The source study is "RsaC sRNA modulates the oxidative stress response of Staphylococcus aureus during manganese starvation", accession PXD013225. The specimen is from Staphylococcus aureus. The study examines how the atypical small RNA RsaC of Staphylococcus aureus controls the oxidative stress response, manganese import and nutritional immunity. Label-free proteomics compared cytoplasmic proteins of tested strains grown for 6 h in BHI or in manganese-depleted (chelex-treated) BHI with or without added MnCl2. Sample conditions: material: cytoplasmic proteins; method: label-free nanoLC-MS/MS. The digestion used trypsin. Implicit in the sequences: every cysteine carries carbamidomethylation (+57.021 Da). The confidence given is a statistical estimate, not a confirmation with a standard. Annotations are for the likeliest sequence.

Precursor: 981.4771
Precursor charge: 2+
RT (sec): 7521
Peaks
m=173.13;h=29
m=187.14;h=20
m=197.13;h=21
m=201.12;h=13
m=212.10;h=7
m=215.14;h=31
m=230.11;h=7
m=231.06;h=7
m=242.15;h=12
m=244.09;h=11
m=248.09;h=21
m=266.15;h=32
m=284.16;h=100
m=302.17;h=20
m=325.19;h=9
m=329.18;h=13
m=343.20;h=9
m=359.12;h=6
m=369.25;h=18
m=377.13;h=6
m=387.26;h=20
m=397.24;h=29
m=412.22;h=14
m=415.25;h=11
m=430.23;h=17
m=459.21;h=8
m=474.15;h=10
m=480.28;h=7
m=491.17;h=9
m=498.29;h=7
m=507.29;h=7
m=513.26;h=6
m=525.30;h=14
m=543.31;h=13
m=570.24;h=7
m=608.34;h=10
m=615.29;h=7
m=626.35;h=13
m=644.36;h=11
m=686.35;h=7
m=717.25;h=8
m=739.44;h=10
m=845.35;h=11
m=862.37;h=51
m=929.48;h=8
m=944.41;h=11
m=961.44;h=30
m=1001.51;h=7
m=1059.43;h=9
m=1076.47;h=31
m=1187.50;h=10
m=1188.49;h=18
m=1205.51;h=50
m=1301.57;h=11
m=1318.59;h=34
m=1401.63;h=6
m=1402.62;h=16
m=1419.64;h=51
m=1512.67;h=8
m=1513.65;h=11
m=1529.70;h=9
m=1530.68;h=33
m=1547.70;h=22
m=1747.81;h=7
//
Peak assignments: internal SI-CO (173.13) | a2 (187.14) | b2-H2O (197.13) | internal SI (201.12) | internal QT-H2O (212.10) | b2 (215.14) | internal QT (230.11) | y2-NH3 (231.06) | internal IQ (242.15) | y2 (248.09) | b3-H2O (284.16) | b3 (302.17) | internal IQT-H2O (325.19) | internal SIQ (329.18) | internal IQT (343.20) | y3-H2O (359.12) | y3 (377.13) | a4 (387.26) | b4-H2O (397.24) | b4 (415.25) | internal TSIQ (430.23) | internal TLED (459.21) | y4-NH3 (474.15) | y4 (491.17) | b5-H2O (525.30) | b5 (543.31) | b6-H2O (626.35) | b6 (644.36) | y6-NH3 (717.25) | b7-H2O (739.44) | y7-NH3 (845.35) | y7 (862.37) | y8-NH3 (944.41) | y8 (961.44) | b9 (1001.51) | y9-NH3 (1059.43) | y9 (1076.47) | y10-H2O (1187.50) | y10-NH3 (1188.49) | y10 (1205.51) | y11-NH3 (1301.57) | y11 (1318.59) | y12-H2O (1401.63) | y12-NH3 (1402.62) | y12 (1419.64) | y13-NH3 (1530.68) | y13 (1547.70) | y15 (1747.81)
Ranked matches:
- LTSIQTLEDVKGWNEND: firm
Mods: none
Elemental formula: C84H132N22O32
Calculated monoisotopic mass: 1960.9378 Da
Intensity explained: 84%
Bonds covered: 12 of 16
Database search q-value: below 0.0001
Observed mass: 1960.940 Da
Order not shown by the fragments: L1-T2, K11-W13, N16-D17